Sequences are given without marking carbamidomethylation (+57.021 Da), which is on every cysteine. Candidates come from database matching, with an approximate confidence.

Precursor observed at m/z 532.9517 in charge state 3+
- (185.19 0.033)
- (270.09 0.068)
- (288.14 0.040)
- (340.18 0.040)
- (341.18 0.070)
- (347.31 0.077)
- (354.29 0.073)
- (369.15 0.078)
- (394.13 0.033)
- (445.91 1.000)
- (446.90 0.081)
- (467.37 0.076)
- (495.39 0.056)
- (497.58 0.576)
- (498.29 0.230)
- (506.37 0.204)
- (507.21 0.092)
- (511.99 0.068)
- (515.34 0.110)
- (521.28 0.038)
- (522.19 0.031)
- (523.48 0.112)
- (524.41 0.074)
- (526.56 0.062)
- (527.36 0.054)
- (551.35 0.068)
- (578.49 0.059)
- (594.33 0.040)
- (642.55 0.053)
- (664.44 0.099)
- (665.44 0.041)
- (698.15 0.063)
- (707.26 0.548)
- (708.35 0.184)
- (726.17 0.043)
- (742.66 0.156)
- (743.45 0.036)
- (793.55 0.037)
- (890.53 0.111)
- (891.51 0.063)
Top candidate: LAEKHGAPELSMSVK
ID confidence: secure
PTMs: none | Elemental formula: C69H117N19O22S | Precursor error: -0.5 ppm | Order not fixed by the main ion series: H5-A7, S11-V14
Annotated peaks: 185.19 (b2), 354.29 (b7 2+), 445.91 (y8 2+), 467.37 (b9 2+), 551.35 (y5), 578.49 (y11 2+), 642.55 (y12 2+), 664.44 (y6), 665.44 (y6 isotope), 707.26 (y13 2+ or b7), 726.17 (b14 2+), 742.66 (y14 2+), 793.55 (y7), 890.53 (y8), 891.51 (y8 isotope)

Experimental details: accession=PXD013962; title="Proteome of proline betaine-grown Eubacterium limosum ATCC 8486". Sample species: Eubacterium limosum. Experimental condition: strain: ATCC 8486; material: cells; medium: defined medium with 50 mM proline betaine; treatment: growth substrate proline betaine. The digestion used trypsin. Data were collected on Orbitrap Fusion. Fragment tolerance: 0.5 m/z.